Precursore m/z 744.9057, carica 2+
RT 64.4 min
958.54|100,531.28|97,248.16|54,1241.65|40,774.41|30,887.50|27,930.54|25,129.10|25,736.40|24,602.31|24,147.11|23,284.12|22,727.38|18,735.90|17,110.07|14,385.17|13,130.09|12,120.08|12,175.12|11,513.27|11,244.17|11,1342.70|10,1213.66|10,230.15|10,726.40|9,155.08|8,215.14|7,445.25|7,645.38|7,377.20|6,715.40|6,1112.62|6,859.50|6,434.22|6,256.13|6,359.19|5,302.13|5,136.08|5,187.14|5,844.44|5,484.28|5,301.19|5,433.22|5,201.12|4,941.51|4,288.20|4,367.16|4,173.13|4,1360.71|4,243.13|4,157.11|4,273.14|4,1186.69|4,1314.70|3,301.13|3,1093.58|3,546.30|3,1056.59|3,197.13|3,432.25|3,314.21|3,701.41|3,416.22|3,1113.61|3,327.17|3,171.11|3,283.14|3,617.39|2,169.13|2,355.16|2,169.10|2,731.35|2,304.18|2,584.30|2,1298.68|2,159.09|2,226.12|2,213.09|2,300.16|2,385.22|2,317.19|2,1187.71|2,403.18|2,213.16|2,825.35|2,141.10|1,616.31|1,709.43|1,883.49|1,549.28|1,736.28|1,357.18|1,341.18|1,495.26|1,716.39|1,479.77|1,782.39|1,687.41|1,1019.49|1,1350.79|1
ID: RFELVEIAPGETK (high)
Modifications: none
Formula: C67H109N17O21
Calculated mass: 1487.7984 Da
Bond coverage: 11 of 12
Observed mass: 1487.797 Da
Order taken from the database: R1-F2
What each peak is: 147.11 (y1), 248.16 (y2), 377.20 (y3), 434.22 (y4), 531.28 (y5), 602.31 (y6), 715.40 (y7), 844.44 (y8), 1056.59 (y10), 304.18 (b2), 433.22 (b3), 546.30 (b4), 774.41 (b6), 887.50 (b7), 958.54 (b8), 479.77 (b8++), 1241.65 (b11), 1342.70 (b12), 129.10 (y1-H2O), 130.09 (y1-NH3), 230.15 (y2-H2O), 359.19 (y3-H2O), 513.27 (y5-H2O), 584.30 (y6-H2O), 1314.70 (y12-H2O), 941.51 (b8-NH3), 859.50 (a7), 930.54 (a8), 1213.66 (a11), 735.90 (p-H2O++), 736.40 (p-NH3++), 141.10 (int. AP-CO), 155.08 (int. PG), 169.10 (int. AP), 213.16 (int. LV), 215.14 (int. EL-CO), 226.12 (int. APG), 243.13 (int. EL), 284.12 (int. PGE), 355.16 (int. APGE), 385.17 (int. PGET), 120.08 (immonium F)

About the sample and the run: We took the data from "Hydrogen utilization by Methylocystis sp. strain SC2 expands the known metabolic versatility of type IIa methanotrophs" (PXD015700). The sample material stems from Methylocystis hydrogenophila. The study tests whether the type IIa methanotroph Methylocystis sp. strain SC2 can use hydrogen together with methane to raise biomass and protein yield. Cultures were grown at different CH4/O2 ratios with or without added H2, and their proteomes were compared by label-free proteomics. Enzymatic digestion was performed using trypsin. Instrument = Q Exactive.